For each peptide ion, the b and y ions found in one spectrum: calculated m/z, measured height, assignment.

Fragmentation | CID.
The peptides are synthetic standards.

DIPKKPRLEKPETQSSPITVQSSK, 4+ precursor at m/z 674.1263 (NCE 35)
194.792 2 b5^3
225.121 1 y4^2
227.143 4 b6^3
229.118 16 b2
234.145 5 y2
321.177 13 y3
325.179 2 y6^2
326.171 2 b3
340.211 1 b6^2
359.885 1 b9^3
381.721 4 y7^2
418.261 4 b7^2
430.248 164 y8^2
449.235 16 y4
454.266 2 b4
473.764 30 y9^2
474.803 3 b8^2
477.949 1 b12^3
511.631 11 b13^3
517.280 12 y10^2
539.324 25 b9^2
539.621 25 y15^3
548.304 51 y5
554.318 29 b14^3
581.309 10 y11^2
582.361 11 b5
582.635 5 y16^3
583.328 32 b15^3
620.330 12 y17^3
631.833 10 y12^2
644.690 32 b17^3
649.352 165 y6
679.414 2 b6
682.385 1 b18^3
696.354 5 y13^2
704.715 22 y19^3
716.067 36 b19^3
716.420 36 b12^2
744.881 20 y14^2
747.413 49 y20^3
749.090 24 b20^3
762.436 56 y7
790.111 41 y21^3
808.928 17 y15^2
820.787 12 b22^3
822.462 999 y22^3
830.973 27 b14^2
835.515 2 b7
849.797 23 b23^3
859.488 323 y8
873.449 9 y16^2
874.489 38 b15^2
918.005 154 b16^2
929.991 7 y17^2
946.520 64 y9
948.599 5 b8
1023.073 4 b18^2
1033.552 63 y10
1056.568 6 y19^2
1073.597 7 b19^2
1077.641 3 b9
1161.611 4 y11
1184.663 2 y21^2
1187.160 1 b21^2
1205.736 1 b10
1262.659 3 y12
1289.732 1 y23^2
1431.832 1 b12
1488.754 1 y14

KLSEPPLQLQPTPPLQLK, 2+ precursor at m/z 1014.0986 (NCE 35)
329.218 10 b3
388.255 28 y3
458.261 158 b4
501.340 15 y4
511.306 4 y9^2
555.314 28 b5
598.392 55 y5
616.356 16 b11^2
652.366 28 b6
695.445 857 y6
715.406 6 b13^2
736.945 8 y13^2
763.932 20 b14^2
765.451 158 b7
796.493 51 y7
820.475 23 b15^2
849.993 29 y15^2
884.504 110 b16^2
893.509 999 b8
893.545 999 y8
1006.593 148 b9
1021.604 24 y9
1134.652 784 b10
1134.688 784 y10
1231.704 31 b11
1262.747 90 y11
1332.752 603 b12
1375.831 29 y12
1429.805 27 b13
1472.884 146 y13
1526.858 17 b14
1569.936 976 y14
1639.942 77 b15
1698.979 28 y15
1768.000 52 b16
1786.011 47 y16
1881.084 13 b17
1899.095 11 y17

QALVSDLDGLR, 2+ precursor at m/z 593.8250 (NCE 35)
175.119 23 y1
200.103 39 b2
287.171 3 y5^2
288.203 36 y2
313.187 147 b3
345.224 121 y3
388.201 7 y7^2
412.255 119 b4
437.735 63 y8^2
460.251 125 y4
494.277 61 y9^2
499.287 28 b5
573.336 118 y5
614.314 21 b6
688.362 175 y6
727.398 14 b7
775.394 999 y7
842.425 25 b8
874.463 277 y8
899.447 7 b9
987.547 143 y9
1012.531 24 b10
1058.584 10 y10

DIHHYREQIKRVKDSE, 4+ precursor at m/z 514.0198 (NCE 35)
148.060 18 y1
229.118 16 b2
235.092 47 y2
245.133 26 y6^3
252.122 7 b4^2
287.831 3 y7^3
289.145 2 y5^2
317.819 2 b7^3
325.526 4 y8^3
350.119 12 y3
360.505 6 b8^3
366.177 53 b3
367.196 17 y6^2
368.212 5 y9^3
398.200 21 b9^3
411.704 18 b6^2
431.243 17 y7^2
440.898 40 b10^3
463.260 29 y11^3
476.225 158 b7^2
478.214 47 y4
487.785 130 y8^2
517.614 19 y12^3
525.955 8 b12^3
540.255 26 b8^2
551.814 40 y9^2
563.301 315 y13^3
568.653 41 b13^3
577.283 19 y5
606.996 111 b14^3
608.987 999 y14^3
616.336 38 y10^2
636.006 152 b15^3
660.844 18 b10^2
666.299 9 b5
694.386 11 y11^2
733.384 8 y6
738.895 11 b11^2
775.918 55 y12^2
788.429 3 b12^2
822.401 3 b6
844.447 29 y13^2
852.476 1 b13^2
861.479 3 y7
912.977 1 y14^2
974.563 1 y8
1079.502 1 b8
1102.621 1 y9
1231.664 1 y10

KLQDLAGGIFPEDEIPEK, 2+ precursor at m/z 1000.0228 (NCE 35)
370.245 28 b3
373.208 519 y3
485.272 145 b4
486.292 156 y4
522.298 6 b10^2
552.266 8 y9^2
570.824 16 b11^2
598.356 122 b5
608.808 6 y10^2
615.335 161 y5
635.346 9 b12^2
637.319 27 y11^2
665.830 7 y12^2
669.393 170 b6
701.348 7 y13^2
726.414 98 b7
730.362 117 y6
757.380 14 b14^2
757.891 14 y14^2
783.436 73 b8
813.922 9 b15^2
815.404 8 y15^2
859.404 24 y7
862.449 10 b16^2
879.433 75 y16^2
896.520 528 b9
926.970 26 b17^2
935.975 35 y17^2
956.457 722 y8
1043.588 559 b10
1103.526 691 y9
1140.641 15 b11
1216.610 113 y10
1269.684 109 b12
1273.631 217 y11
1330.652 623 y12
1384.711 322 b13
1401.690 377 y13
1513.753 152 b14
1514.774 400 y14
1626.837 999 b15
1629.801 86 y15
1723.890 1 b16
1757.859 17 y16
1852.933 32 b17
1870.943 14 y17

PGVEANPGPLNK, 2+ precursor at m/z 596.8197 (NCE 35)
254.150 108 b3
261.156 61 y2
313.187 1 y6^2
370.208 1 y7^2
374.240 9 y3
383.193 171 b4
454.230 150 b5
470.248 3 y9^2
471.293 170 y4
519.783 20 y10^2
528.314 89 y5
548.293 7 y11^2
568.273 277 b6
625.367 999 y6
665.325 28 b7
722.347 124 b8
739.410 303 y7
810.447 363 y8
819.400 8 b9
932.484 86 b10
939.489 299 y9
1038.558 89 y10
1046.526 71 b11
1095.579 120 y11

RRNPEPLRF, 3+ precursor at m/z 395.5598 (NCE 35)
157.108 92 b2^2
161.597 2 y2^2
166.086 75 y1
214.130 317 b3^2
218.139 4 y3^2
262.656 70 b4^2
266.666 77 y4^2
313.210 283 b2
322.187 81 y2
327.178 834 b5^2
331.187 12 y5^2
375.704 496 b6^2
379.713 48 y6^2
427.252 13 b3
432.246 259 b7^2
435.271 31 y3
514.785 32 y8^2
524.305 4 b4
532.324 999 y4
653.348 6 b5
661.367 11 y5
750.401 2 b6
758.420 160 y6
863.485 4 b7
872.462 20 y7

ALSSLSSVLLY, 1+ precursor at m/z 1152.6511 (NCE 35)
359.193 1 b4
408.249 2 y3
472.277 18 b5
507.318 5 y4
559.309 25 b6
594.350 4 y5
646.341 2 b7
681.382 4 y6
745.409 25 b8
794.466 3 y7
858.493 290 b9
881.498 1 y8
968.530 1 y9
971.577 999 b10
1081.614 1 y10

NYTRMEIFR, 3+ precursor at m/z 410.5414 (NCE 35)
161.597 1 y2^2
175.119 9 y1
218.139 19 y3^2
268.135 8 b4^2
278.114 170 b2
282.661 3 y4^2
322.187 78 y2
333.655 9 b5^2
348.181 8 y5^2
379.161 22 b3
426.231 54 y6^2
435.271 101 y3
454.718 8 b7^2
476.755 999 y7^2
528.253 3 b8^2
535.262 4 b4
558.287 127 y8^2
564.314 39 y4
666.303 1 b5
695.354 9 y5
795.345 3 b6
908.429 1 b7

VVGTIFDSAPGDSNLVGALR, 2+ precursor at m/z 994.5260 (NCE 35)
288.203 5 y2
357.213 5 b4
359.240 5 y3
416.262 64 y4
470.297 15 b5
501.272 3 y10^2
515.330 29 y5
549.799 2 y11^2
585.317 3 y12^2
617.366 13 b6
628.414 21 y6
686.347 2 y14^2
732.393 38 b7
742.457 18 y7
816.423 8 y16^2
819.425 15 b8
829.489 59 y8
866.947 3 y17^2
890.462 152 b9
895.458 30 y18^2
944.516 17 y9
987.515 1 b10
1001.537 14 y10
1044.536 2 b11
1098.590 999 y11
1159.563 18 b12
1169.627 108 y12
1246.595 5 b13
1256.659 99 y13
1360.638 3 b14
1371.686 73 y14
1473.722 13 b15
1518.755 101 y15
1572.790 33 b16
1629.812 2 b17
1631.839 11 y16
1700.849 9 b18
1732.886 1 y17
1789.908 2 y18
1813.933 6 b19

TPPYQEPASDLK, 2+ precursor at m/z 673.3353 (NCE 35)
199.108 29 b2
260.197 111 y2
296.160 16 b3
375.224 11 y3
444.227 3 y8^2
459.224 33 b4
462.256 18 y4
525.759 7 y9^2
533.293 5 y5
574.285 999 y10^2
587.282 71 b5
622.812 802 y11^2
630.346 224 y6
716.325 116 b6
759.388 150 y7
813.378 2 b7
884.415 13 b8
887.447 123 y8
971.447 11 b9
1050.510 98 y9
1086.474 179 b10
1147.563 740 y10
1199.558 23 b11
1244.616 1 y11

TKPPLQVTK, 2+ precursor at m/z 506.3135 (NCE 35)
147.113 1 y1
230.150 232 b2
238.147 1 y4^2
248.160 5 y2
327.203 4 b3
333.203 1 b6^2
343.216 3 y6^2
347.229 4 y3
391.742 274 y7^2
424.255 3 b4
455.790 8 y8^2
475.287 12 y4
537.340 2 b5
588.372 4 y5
665.398 5 b6
685.424 25 y6
764.466 26 b7
782.477 999 y7
865.514 9 b8
910.572 1 y8